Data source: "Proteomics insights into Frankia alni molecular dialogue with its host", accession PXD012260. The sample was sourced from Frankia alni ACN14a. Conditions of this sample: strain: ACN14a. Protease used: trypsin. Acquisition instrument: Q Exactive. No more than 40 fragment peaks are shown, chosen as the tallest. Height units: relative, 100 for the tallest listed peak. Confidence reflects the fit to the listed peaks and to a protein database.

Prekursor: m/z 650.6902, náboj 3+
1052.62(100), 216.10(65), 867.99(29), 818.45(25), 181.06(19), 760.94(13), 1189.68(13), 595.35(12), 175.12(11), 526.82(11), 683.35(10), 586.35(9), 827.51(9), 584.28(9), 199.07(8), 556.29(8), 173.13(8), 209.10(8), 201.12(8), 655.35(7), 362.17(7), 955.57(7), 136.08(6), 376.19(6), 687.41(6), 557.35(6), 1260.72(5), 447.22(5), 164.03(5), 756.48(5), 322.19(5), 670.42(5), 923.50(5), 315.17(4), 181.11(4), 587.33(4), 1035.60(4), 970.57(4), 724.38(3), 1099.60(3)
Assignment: SQVDFLAHPQAANGLIIR
Confidence: 99%
Molecular formula: C87H140N26O25
Monoisotopic mass: 1949.0483 Da
Intensity explained: 75%
Cleavages seen: 11 of 17
Species: Frankia alni
Measured neutral mass: 1949.049 Da
Residues whose order the peaks leave open: S1-Q2, A12-I17
Fragment assignments: 175.12: y1 | 181.11: int AH-CO | 199.07: b2-NH3 | 209.10: int AH | 216.10: b2 | 315.17: b3 | 322.19: int LAH | 362.17: int VDF | 376.19: int DFL | 526.82: y10++ | 595.35: y11++ | 687.41: y13++ | 756.48: y7 | 760.94: y14++ | 818.45: y15++ | 827.51: y8 | 867.99: y16++ | 923.50: y17-NH3++ | 955.57: y9 | 1035.60: y10-NH3 | 1052.62: y10 | 1189.68: y11 | 1260.72: y12